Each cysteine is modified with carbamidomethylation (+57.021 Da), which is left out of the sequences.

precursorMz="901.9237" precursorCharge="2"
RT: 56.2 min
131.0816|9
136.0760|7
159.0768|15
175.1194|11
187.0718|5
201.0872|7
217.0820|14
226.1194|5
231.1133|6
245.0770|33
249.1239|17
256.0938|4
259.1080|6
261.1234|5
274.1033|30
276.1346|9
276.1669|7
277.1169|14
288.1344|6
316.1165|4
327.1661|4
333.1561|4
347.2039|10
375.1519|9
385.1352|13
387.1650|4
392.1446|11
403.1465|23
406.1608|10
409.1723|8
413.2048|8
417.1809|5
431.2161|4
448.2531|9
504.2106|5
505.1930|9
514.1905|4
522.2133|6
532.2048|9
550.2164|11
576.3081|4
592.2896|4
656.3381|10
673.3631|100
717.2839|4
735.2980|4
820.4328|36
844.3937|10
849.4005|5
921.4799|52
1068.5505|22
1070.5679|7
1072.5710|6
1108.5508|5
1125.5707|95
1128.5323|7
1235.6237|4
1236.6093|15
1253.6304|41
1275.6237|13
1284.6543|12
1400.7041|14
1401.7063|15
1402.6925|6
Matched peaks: 175.1194 [y1]; 276.1669 [y2]; 347.2039 [y3]; 448.2531 [y4]; 576.3081 [y5]; 673.3631 [y6]; 820.4328 [y7]; 921.4799 [y8]; 1068.5505 [y9]; 1125.5707 [y10]; 1253.6304 [y11]; 1400.7041 [y12]; 159.0768 [b2]; 274.1033 [b3]; 403.1465 [b4]; 550.2164 [b5]; 735.2980 [b7]; 656.3381 [y6-NH3]; 1108.5508 [y10-NH3]; 1235.6237 [y11-H2O]; 1236.6093 [y11-NH3]; 849.4005 [y15-H2O²⁺]; 256.0938 [b3-H2O]; 385.1352 [b4-H2O]; 532.2048 [b5-H2O]; 717.2839 [b7-H2O]; 131.0816 [a2]; 375.1519 [a4]; 187.0718 [AD internal]; 217.0820 [DE-CO internal]; 226.1194 [PQ internal]; 231.1133 [FT-H2O internal]; 245.0770 [DE internal]; 249.1239 [FT internal]; 259.1080 [EF-H2O internal]; 276.1346 [FQ internal]; 277.1169 [EF internal]; 316.1165 [ADE internal]; 327.1661 [PQT internal]; 333.1561 [FQG internal]; 392.1446 [DEF internal]; 1401.7063 [y12 iso1]
Interpretation: SADEFQGFTFPQTATR (confidence 99%)
Modified residues: none
Molecular formula: C80H115N21O27
Calculated monoisotopic mass: 1801.8271 Da
Cleavages seen: 14 of 15
Precursor neutral mass: 1801.833 Da

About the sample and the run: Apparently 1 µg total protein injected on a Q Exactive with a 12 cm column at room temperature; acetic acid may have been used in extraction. The proteins underwent trypsin digestion. Fragmentation was carried out by HCD.